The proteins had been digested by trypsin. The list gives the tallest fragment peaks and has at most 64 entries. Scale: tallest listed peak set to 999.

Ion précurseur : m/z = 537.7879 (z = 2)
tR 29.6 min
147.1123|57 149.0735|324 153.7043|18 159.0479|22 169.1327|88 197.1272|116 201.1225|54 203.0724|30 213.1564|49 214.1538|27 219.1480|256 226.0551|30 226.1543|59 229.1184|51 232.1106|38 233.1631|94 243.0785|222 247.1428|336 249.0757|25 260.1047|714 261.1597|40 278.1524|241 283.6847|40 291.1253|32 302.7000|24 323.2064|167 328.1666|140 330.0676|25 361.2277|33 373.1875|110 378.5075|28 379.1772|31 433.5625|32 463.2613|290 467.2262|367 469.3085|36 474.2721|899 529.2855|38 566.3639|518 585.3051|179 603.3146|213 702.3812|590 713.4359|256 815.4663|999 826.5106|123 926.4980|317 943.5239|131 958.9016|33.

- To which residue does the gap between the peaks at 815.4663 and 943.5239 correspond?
  The distance between the peaks is 128.0576, which fits the residue mass of glutamine (Q), 128.0586.

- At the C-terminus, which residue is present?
  K, that is, lysine.

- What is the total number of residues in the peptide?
  9 amino acid residues.

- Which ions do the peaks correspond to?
  147.1123 → y1
169.1327 → PV-CO internal
197.1272 → PV internal
201.1225 → VE-CO internal
229.1184 → VE internal
232.1106 → a2
243.0785 → b2-NH3
260.1047 → b2
278.1524 → y2
328.1666 → PVM internal
373.1875 → b3
463.2613 → y8-H2O^2+
474.2721 → y4
585.3051 → y5-H2O
603.3146 → y5
702.3812 → y6
815.4663 → y7
926.4980 → y8-NH3
943.5239 → y8

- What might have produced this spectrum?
  MQIVEPVMK 99%

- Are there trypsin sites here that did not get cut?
  It has none.